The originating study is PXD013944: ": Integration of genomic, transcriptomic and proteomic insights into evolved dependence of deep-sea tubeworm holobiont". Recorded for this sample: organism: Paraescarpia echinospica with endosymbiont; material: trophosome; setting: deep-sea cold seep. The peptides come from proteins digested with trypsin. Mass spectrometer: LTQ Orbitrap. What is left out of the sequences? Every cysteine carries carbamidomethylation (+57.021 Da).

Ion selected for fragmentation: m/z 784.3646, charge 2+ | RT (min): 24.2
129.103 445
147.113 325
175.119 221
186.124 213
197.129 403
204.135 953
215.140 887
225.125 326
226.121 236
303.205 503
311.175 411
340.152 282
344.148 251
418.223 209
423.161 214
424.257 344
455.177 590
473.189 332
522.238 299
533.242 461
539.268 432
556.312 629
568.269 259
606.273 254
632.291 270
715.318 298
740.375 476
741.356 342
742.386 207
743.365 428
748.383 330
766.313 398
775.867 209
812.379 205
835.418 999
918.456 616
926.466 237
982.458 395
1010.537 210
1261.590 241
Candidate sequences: {"ELDDLM(ox)SSKDDVGK": "99%"}
Elemental formula: C63H106N16O28S; Theoretical neutral mass: 1566.7083 Da; Precursor mass error: +4.0 ppm; Matched intensity: 56%; Bond coverage: 8 of 13; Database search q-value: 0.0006; Precursor neutral mass: 1566.715 Da
Interpreted peaks: 129.103 = y1-H2O; 147.113 = y1; 186.124 = y2-H2O; 204.135 = y2; 215.140 = a2; 225.125 = b2-H2O; 303.205 = y3; 340.152 = b3-H2O; 344.148 = internal LDD; 418.223 = y4; 455.177 = b4-H2O; 473.189 = b4; 539.268 = y10-H2O++; 568.269 = b5-H2O; 748.383 = y7; 835.418 = y8; 918.456 = y9-CH4SO; 982.458 = y9; 1261.590 = y12-CH4SO